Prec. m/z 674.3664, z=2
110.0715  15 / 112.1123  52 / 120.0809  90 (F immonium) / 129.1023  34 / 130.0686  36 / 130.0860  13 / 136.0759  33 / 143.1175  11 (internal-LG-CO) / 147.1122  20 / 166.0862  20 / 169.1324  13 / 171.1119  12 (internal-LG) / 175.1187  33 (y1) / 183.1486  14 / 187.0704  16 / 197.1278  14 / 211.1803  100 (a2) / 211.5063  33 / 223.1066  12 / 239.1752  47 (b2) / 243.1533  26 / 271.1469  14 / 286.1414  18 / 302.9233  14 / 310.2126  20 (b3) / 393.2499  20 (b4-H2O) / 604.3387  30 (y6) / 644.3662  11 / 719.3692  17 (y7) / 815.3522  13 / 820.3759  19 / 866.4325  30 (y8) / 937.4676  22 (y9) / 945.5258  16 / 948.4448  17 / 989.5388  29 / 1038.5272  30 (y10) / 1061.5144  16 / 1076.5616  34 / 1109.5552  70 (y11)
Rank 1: [+26.0157]-VLATAFDTTLGGR, favoured

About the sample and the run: Taxonomy: Homo sapiens. Recorded for this sample: extract: 3-10 kDa ultrafiltration fraction. The sample was digested using trypsin. MS2 spectra: HCD, acquired on Orbitrap Fusion Lumos.